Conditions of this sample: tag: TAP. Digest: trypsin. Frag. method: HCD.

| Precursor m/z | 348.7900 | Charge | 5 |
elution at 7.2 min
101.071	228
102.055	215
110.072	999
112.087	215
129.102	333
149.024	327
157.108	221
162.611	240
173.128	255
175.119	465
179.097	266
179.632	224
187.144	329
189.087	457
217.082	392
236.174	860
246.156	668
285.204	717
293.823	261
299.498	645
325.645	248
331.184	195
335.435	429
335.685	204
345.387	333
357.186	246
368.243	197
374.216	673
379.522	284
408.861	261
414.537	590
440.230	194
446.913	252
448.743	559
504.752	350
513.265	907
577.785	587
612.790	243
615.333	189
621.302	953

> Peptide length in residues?
Residue count: 14.

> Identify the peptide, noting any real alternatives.
RKTLSEETRQHQAR (0.99)

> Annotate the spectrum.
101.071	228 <imm. Q>
102.055	215 <imm. E>
110.072	999 <imm. H>
112.087	215 <imm. R-NH3>
129.102	333 <?>
149.024	327 <?>
157.108	221 <y(1)-H2O>
162.611	240 <?>
173.128	255 <?>
175.119	465 <y(1)>
179.097	266 <y(3)-NH3^2+>
179.632	224 <?>
187.144	329 <?>
189.087	457 <internal-SE-CO>
217.082	392 <internal-SE>
236.174	860 <?>
246.156	668 <y(2)>
285.204	717 <b(2)>
293.823	261 <?>
299.498	645 <y(7)^3+>
325.645	248 <?>
331.184	195 <?>
335.435	429 <?>
335.685	204 <?>
345.387	333 <parent-NH3^5+>
357.186	246 <y(3)-NH3>
368.243	197 <b(3)-H2O>
374.216	673 <y(3)>
379.522	284 <?>
408.861	261 <?>
414.537	590 <y(10)^3+>
440.230	194 <y(7)-NH3^2+>
446.913	252 <?>
448.743	559 <y(7)^2+>
504.752	350 <y(8)-NH3^2+>
513.265	907 <y(8)^2+>
577.785	587 <y(9)^2+>
612.790	243 <y(10)-NH3^2+>
615.333	189 <b(10)^2+>
621.302	953 <y(10)^2+>

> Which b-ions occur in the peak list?
b2 and b10.

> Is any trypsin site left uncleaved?
No cut occurred after R1, K2 and R9, so the count is 3.

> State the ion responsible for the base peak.
At m/z 110.072 the ion is imm. H, which denotes the immonium ion of histidine.